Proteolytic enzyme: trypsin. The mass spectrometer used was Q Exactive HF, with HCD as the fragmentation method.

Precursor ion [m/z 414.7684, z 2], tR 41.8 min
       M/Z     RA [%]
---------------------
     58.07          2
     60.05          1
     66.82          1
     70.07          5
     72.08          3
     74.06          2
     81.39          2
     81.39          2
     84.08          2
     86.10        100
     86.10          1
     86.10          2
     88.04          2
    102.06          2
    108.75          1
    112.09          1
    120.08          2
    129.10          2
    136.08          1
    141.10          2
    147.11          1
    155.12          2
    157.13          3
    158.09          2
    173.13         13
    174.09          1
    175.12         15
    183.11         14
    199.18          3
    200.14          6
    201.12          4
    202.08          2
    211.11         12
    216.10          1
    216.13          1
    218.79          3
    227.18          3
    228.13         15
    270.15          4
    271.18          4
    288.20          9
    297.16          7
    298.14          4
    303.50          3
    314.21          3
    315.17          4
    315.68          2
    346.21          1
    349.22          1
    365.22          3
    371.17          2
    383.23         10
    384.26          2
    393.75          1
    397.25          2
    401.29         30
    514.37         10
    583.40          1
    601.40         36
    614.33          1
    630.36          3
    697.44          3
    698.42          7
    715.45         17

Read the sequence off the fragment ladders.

The precursor m/z of 414.7684 at charge 2+ translates to a neutral mass of 827.522 Da.

y series, C-terminal residue first, counted from water plus a proton (19.018):
y1 175.12: +156.10 = R
y2 288.20: +113.08 = L/I
y3 401.29: +113.09 = L/I
y4 514.37: +113.08 = L/I
y5 601.40: +87.03 = S
y6 715.45: +114.05 = N
From the last y ion to the whole peptide (MH+): 113.08 = L/I

b ladder from the N-terminus, baseline proton = 1.007:
b2 228.13: +227.12 = possibly A + R, or L/I + N, or Q + V (order not shown)
b3 315.17: +87.04 = S

Answer: the peptide is LNSLLLR, with calculated mass 827.523 Da. Note that the steps do not separate L from I.

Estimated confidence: very high
Annotated peaks: Imm-S 60.05 | Imm-L/I 86.10 | Imm-R-17 112.09 | y1-17 158.09 | int. SL-28 173.13 | int. NS-28 174.09 | y1 175.12 | int. SL-18 183.11 | int. LL-28 199.18 | a2 200.14 | int. SL 201.12 | int. NS 202.08 | b2-17 211.11 | int. LL 227.18 | b2 228.13 | y2-17 271.18 | y2 288.20 | b3-18 297.16 | b3-17 298.14 | int. SLL 314.21 | b3 315.17 | y6-18^2 349.22 | y3-17 384.26 | y3 401.29 | y4 514.37 | y5-18 583.40 | y5 601.40 | y6-18 697.44 | y6-17 698.42 | y6 715.45